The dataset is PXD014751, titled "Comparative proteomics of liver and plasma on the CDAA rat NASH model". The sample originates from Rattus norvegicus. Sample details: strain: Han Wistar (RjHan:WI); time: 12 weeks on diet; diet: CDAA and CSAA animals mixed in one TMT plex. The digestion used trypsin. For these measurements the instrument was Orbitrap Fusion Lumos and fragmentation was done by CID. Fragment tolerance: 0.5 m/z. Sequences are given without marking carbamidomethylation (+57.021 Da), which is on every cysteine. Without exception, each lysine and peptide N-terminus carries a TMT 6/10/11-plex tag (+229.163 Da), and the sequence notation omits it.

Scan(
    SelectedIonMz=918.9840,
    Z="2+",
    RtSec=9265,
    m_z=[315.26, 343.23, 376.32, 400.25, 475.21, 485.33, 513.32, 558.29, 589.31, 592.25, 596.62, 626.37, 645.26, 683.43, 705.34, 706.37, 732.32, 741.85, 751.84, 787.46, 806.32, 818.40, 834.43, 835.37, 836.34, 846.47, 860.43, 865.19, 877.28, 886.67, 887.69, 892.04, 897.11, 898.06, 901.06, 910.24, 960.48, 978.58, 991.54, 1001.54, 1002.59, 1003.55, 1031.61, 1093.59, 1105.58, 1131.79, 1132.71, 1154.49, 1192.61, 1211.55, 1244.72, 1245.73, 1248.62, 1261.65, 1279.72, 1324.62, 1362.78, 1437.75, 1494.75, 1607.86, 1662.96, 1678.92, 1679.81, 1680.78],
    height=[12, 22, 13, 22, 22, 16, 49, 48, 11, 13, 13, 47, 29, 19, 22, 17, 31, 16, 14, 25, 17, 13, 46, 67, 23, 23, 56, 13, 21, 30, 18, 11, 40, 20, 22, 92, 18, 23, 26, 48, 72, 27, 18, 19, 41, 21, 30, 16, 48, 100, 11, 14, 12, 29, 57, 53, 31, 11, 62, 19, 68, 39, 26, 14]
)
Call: IGLLGYNATTENADR (confident)
Theoretical neutral mass: 1835.9580 Da; Matched intensity: 45%; Bond coverage: 11 of 14; From protein: Alanine--glyoxylate aminotransferase (Agxt, P09139); Residues: 383-397; Species: Rattus norvegicus; Observed mass: 1835.953 Da
Assigned peaks: y4 (475.21) | y6 +TE (705.34) | y7 +T (806.32) | y8 +A (877.28) | y9 +N (991.54) | y10 +Y (1154.49) | y11 +G (1211.55) | y12 +L (1324.62) | y13 +L (1437.75) | y14 +G (1494.75) | b1 +I (343.23) | b2 +G (400.25) | b3 +L (513.32) | b4 +L (626.37) | b5 +G (683.43) | b6 +Y (846.47) | b7 +N (960.48) | b8 +A (1031.61) | b9 +T (1132.71) | b11 +TE (1362.78) | b14 +NAD (1662.96) | y8-NH3 (860.43) | a1 (315.26) | a3 (485.33) | p-H2O^2 (910.24)